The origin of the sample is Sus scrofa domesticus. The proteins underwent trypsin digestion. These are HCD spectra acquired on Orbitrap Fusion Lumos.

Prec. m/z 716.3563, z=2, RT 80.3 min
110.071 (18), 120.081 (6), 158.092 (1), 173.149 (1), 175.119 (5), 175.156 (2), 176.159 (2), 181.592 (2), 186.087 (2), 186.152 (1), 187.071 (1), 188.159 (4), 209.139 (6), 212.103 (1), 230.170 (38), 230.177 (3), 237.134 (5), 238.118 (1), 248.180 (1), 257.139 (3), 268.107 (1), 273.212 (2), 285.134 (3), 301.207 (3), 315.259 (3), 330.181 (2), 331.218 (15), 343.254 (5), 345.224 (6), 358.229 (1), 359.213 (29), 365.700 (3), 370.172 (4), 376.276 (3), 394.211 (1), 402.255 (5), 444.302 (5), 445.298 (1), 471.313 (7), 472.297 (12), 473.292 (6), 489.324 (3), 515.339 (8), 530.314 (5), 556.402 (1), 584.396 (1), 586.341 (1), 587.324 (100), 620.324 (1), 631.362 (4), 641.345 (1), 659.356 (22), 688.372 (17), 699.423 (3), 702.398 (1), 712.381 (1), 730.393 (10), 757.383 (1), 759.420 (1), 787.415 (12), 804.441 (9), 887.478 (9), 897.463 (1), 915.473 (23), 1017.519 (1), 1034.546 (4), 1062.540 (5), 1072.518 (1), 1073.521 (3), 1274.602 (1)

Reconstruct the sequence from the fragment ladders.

Since the precursor at m/z 716.3563 has charge 2+, its neutral mass is 1430.698 Da.

Take a proton (1.007) as the start and read the b series from the N-terminus:
b1 301.207: +300.200 = A with the terminal +229.16
b2 402.255: +101.048 = T
b3 473.292: +71.037 = A
b4 530.314: +57.022 = G
b5 659.356: +129.042 = E
b6 730.393: +71.037 = A
b7 787.415: +57.022 = G
b8 915.473: +128.058 = Q
b9 1062.540: +147.067 = F
MH+ - H2O - last b ion: 351.15 = a gap of unknown composition

Reading, N- to C-terminus: (tmt)-ATAGEAGQF<gap 351.15> (unresolved stretches are given as masses).

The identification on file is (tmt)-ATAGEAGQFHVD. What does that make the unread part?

HVD weighs 351.154, for the gap of 351.15.
Whole peptide: calculated 1430.699 Da, measured 1430.698.

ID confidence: very strong
Ions assigned: 110.071 is imm H, 120.081 is imm F, 230.170 is tag ion, 273.212 is a1, 301.207 is b1, 370.172 is y3, 402.255 is b2, 445.298 is a3, 473.292 is b3, 530.314 is b4, 631.362 is a5, 641.345 is b5-H2O, 659.356 is b5, 702.398 is a6, 712.381 is b6-H2O, 730.393 is b6, 759.420 is a7, 787.415 is b7, 887.478 is a8, 897.463 is b8-H2O, 915.473 is b8, 1034.546 is a9, 1062.540 is b9